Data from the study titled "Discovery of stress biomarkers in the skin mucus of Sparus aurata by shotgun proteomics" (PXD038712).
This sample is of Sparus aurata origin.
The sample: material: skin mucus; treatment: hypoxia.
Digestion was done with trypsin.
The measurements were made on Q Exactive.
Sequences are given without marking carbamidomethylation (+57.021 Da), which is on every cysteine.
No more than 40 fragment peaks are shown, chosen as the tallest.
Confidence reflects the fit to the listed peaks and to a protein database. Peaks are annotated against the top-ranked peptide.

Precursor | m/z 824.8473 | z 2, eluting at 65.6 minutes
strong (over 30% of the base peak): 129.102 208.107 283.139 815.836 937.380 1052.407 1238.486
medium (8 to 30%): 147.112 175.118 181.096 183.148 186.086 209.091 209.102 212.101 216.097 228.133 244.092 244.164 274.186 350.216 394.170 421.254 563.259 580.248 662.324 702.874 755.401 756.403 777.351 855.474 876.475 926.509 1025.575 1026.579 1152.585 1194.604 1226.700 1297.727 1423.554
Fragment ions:
ion	m/z
parent-H2O 2+	815.836
y8	1052.407
y9	1238.486
b3	283.139
b2-H2O	208.107
y7	937.380
y1	175.118
internal GQ	186.086
b4-NH3	394.170
y5	662.324
y2	274.186
b2-NH3	209.091
y11	1423.554
y4	563.259
b5-NH3	580.248
y6	777.351
Proposed peptide: QPGQWDCDVCEVR
Probability correct: 0.99
Formula: C67H101N21O24S2
Bond coverage: 10 of 12
Protein: E3 SUMO-protein ligase RanBP2 (RANBP2, A0A671X3V7)
Protein's organism: Sparus aurata
Order taken from the database: Q1-P2, C10-E11